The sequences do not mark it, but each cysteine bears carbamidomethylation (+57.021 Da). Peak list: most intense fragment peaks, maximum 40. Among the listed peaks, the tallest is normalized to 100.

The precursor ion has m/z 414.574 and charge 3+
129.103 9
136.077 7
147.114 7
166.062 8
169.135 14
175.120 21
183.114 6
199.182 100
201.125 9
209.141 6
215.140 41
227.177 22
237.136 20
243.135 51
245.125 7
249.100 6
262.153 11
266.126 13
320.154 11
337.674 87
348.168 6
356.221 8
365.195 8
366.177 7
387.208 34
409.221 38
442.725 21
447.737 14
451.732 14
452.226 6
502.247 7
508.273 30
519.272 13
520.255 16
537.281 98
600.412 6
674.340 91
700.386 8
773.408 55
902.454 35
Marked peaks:
- y1 +R, 175.120
- y2 +S, 262.153
- y3 +F, 409.221
- y4 +Q, 537.281
- y5 +H, 674.340
- y5^2+, 337.674
- y6 +V, 773.408
- y6^2+, 387.208
- y7 +E, 902.454
- y7^2+, 451.732
- y8^2+ +L, 508.273
- b2 +LI, 227.177
- y2-NH3, 245.125
- y4-H2O, 519.272
- y4-NH3, 520.255
- y7-H2O^2+, 442.725
- a2, 199.182
- VH-CO internal, 209.141
- LE-CO internal, 215.140
- VH internal, 237.136
- LE internal, 243.135
- HQ internal, 266.126
- EVH-H2O internal, 348.168
- ILE internal, 356.221
- VHQ internal, 365.195
- EVH internal, 366.177
Match: LILEVHQFSR, confident, 99%
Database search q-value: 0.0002
Protein match: Spectrin beta chain, non-erythrocytic 1 (SPTBN1, Q01082)
Precursor neutral mass: 1240.700 Da

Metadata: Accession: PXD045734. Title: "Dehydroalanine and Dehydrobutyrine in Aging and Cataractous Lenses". Biological source: Homo sapiens. The proteins were cleaved with trypsin. For these measurements the instrument was Q Exactive and fragmentation was done by HCD.